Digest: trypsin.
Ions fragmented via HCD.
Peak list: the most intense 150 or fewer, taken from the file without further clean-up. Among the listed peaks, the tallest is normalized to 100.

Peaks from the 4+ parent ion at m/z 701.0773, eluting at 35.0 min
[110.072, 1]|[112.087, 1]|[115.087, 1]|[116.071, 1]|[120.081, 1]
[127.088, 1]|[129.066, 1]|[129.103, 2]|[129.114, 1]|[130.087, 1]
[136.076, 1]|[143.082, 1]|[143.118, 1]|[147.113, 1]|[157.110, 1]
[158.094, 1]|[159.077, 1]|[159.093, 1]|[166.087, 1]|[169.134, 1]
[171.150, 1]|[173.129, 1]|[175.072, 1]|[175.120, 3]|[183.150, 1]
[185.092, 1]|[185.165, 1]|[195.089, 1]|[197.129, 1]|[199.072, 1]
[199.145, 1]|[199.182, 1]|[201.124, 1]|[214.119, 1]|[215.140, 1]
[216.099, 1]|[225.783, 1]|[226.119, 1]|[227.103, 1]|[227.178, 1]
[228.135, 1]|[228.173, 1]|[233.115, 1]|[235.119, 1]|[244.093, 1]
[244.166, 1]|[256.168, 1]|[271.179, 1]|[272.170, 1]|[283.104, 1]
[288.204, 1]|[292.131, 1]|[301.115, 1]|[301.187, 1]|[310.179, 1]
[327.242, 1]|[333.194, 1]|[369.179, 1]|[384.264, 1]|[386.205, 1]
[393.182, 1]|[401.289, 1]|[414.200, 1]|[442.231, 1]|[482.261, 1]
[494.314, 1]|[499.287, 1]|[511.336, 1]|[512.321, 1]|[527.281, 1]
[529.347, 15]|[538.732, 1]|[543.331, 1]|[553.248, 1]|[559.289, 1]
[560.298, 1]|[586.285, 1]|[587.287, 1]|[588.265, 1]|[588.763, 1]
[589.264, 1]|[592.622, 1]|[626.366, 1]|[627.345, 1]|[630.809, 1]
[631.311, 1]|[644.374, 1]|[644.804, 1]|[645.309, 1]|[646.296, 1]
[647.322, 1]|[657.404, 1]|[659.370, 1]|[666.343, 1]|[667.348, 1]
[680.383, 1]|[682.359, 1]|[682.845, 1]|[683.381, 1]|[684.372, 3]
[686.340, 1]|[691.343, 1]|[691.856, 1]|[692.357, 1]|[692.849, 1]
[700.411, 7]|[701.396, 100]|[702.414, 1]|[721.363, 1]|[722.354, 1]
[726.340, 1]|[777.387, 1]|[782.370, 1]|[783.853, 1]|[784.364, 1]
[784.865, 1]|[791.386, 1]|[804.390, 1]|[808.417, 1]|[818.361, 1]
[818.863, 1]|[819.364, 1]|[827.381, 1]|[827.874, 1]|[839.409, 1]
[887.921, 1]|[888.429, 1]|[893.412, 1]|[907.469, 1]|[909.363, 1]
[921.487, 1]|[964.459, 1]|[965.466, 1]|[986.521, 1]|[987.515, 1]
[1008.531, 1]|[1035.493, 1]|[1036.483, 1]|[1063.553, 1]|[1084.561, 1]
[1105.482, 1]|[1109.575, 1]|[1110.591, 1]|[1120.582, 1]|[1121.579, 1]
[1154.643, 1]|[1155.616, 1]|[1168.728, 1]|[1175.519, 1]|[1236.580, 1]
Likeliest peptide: VGGANHSHATQDLYDSIAAGNYPEWK
Match confidence: almost certain, 99%
Modifications: none; Chemical formula: C123H177N35O41; Intensity explained: 7%; Bonds covered: 12 of 25; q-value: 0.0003; Measured neutral mass: 2800.280 Da; Order not shown by the fragments: V1-G3, A4-D12, S16-I17, G20-N21, P23-E24
Fragment ions: imm(H) = 110.07; a2 = 129.10; y1-NH3 = 130.09; imm(Y) = 136.08; y1 = 147.11; imm(W) = 159.09; b3 = 214.12; int. IAA = 256.17; y2 = 333.19; y4 = 559.29; b12++ = 588.27; b12++ M+1 = 588.76; b12++ M+2 = 589.26; b13++ = 644.80; b13++ M+1 = 645.31; y5 = 722.35; b14++ = 726.34; b15++ = 783.85; b16-H2O++ = 818.36; b16-H2O++ M+1 = 818.86; b16-H2O++ M+2 = 819.36; y7 = 893.41; y8 = 964.46; y8 M+1 = 965.47; y9 = 1035.49; b12 = 1175.52